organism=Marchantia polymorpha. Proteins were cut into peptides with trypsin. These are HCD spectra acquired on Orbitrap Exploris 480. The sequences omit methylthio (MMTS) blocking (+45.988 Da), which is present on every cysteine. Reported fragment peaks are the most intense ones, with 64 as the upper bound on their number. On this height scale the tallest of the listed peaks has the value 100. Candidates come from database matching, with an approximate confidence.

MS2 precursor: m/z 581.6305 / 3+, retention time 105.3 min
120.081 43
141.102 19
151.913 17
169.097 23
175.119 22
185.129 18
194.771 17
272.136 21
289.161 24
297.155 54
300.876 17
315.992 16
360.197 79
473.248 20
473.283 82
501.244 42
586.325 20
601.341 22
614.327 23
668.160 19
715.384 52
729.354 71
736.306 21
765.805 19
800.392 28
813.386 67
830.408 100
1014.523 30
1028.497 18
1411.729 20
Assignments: 830.408 -> y7, 473.283 -> y4, 360.197 -> y3, 729.354 -> b7, 813.386 -> y7-NH3, 297.155 -> b3, 715.384 -> y6, 120.081 -> imm F, 501.244 -> b5, 1014.523 -> y9, 800.392 -> b8, 289.161 -> y2, 169.097 -> b2, 614.327 -> b6, 175.119 -> y1, 601.341 -> y5, 272.136 -> y2-NH3, 473.248 -> a5, 141.102 -> a2, 185.129 -> internal AI, 1028.497 -> b10
Suggested sequence: PAQGFLDAIDNQLANR
Confidence: high
Chemical formula: C75H119N23O25
Calculated mass: 1741.8747 Da
Bonds covered: 13 of 15
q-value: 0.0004
Species: Marchantia polymorpha
Neutral mass: 1741.870 Da